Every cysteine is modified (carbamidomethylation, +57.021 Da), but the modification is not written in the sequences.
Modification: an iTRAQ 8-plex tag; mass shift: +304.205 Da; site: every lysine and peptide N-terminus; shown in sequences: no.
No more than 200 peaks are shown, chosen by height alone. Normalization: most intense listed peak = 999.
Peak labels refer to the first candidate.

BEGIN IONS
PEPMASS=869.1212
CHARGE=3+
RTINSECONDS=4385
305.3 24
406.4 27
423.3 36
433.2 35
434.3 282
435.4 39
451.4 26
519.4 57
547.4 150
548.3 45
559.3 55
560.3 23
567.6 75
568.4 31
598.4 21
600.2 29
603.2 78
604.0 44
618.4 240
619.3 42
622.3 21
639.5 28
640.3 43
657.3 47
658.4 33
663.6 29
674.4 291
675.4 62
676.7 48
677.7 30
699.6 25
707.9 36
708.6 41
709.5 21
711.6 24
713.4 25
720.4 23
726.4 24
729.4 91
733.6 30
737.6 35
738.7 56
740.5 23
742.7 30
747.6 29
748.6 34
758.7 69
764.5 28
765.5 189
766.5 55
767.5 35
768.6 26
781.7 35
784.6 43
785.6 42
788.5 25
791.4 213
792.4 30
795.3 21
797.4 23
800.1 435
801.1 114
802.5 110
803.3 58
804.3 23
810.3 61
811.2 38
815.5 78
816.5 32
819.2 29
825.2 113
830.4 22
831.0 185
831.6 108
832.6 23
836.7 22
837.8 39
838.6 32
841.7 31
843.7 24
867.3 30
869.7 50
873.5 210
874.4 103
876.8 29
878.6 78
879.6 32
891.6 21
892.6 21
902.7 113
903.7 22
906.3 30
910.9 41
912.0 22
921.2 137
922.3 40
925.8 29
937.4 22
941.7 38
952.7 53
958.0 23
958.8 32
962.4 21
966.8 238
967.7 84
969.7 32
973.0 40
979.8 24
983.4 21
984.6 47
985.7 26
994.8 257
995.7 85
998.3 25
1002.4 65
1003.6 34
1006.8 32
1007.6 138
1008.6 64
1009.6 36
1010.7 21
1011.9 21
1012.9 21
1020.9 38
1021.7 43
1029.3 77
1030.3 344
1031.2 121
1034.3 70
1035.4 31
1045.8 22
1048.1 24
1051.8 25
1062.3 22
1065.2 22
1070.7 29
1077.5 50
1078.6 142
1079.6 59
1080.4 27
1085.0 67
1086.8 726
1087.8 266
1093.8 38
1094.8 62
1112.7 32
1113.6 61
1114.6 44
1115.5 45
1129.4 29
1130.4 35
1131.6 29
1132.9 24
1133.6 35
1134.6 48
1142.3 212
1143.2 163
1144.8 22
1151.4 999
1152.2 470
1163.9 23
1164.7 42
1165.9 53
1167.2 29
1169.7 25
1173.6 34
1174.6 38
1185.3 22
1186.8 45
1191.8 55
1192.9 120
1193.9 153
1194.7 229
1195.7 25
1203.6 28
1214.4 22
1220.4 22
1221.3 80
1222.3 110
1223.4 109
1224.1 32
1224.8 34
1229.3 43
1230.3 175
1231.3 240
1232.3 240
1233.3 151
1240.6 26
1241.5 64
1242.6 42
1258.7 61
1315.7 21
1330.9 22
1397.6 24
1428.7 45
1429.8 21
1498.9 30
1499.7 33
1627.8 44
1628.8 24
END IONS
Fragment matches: [(873.5, "y8"), (1002.4, "y9"), (1258.7, "y11"), (800.1, "y14++"), (921.2, "y16++"), (994.8, "y17++"), (1030.3, "y18++"), (1086.8, "y19++"), (434.3, "b1"), (547.4, "b2"), (618.4, "b3"), (765.5, "b4"), (878.6, "b5"), (1007.6, "b6"), (1078.6, "b7"), (1191.8, "b8"), (902.7, "b13++"), (966.8, "b14++"), (825.2, "b19+++"), (519.4, "a2"), (674.4, "y6 or b9++"), (729.4, "b10-H2O++ or b16+++"), (802.5, "y7 or b11++"), (435.4, "b1 13C"), (548.3, "b2 13C"), (619.3, "b3 13C"), (766.5, "b4 13C"), (874.4, "y8 13C"), (879.6, "b5 13C"), (1003.6, "y9 13C"), (1008.6, "b6 13C"), (1079.6, "b7 13C")]
Leading candidate: ELAFLEALRQQEAQPRGETD
How sure: very high
Other contenders: nothing close
PTMs: only the fixed ones
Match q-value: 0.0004
Protein: Ethanolamine-phosphate cytidylyltransferase (Pcyt2, O88637)
Position in protein: 385-404

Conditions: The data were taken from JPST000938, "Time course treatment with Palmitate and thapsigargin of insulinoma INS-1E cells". The sample originates from Rattus rattus. Sample conditions: material: INS-1E insulinoma cells; strain: INS-1E. Protein digestion was performed with trypsin. Instrument: LTQ Orbitrap Velos, CID. MS2 resolution: low (0.5 m/z tolerance).